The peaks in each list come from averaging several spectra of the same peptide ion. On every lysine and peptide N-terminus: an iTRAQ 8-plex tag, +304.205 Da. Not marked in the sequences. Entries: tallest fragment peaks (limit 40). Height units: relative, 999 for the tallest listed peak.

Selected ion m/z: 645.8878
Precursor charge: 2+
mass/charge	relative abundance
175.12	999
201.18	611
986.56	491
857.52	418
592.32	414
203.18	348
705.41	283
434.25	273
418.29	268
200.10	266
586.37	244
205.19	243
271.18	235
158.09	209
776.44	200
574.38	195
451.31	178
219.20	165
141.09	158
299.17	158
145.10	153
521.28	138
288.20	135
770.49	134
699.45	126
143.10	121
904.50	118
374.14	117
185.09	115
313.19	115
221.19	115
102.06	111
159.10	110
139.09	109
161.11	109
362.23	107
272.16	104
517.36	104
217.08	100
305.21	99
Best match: ESAIAQVIR - 99%
Explained intensity: 55% | Backbone bonds with an ion: 8 of 8 | Residues the ladder does not order: none
Annotated peaks: y1 (175.12), y2 (288.20), y5 (586.37), y6 (699.45), y7 (770.49), y8 (857.52), b1 (434.25), b2 (521.28), b3 (592.32), b4 (705.41), b5 (776.44), b6 (904.50), y1-17 (158.09), y2-17 (271.18), int AQ (200.10), int SAI (272.16), int AQV (299.17), int IAQ (313.19), imm E (102.06), tag ion (305.21)

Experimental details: The sample material stems from Arabidopsis thaliana. These are HCD spectra.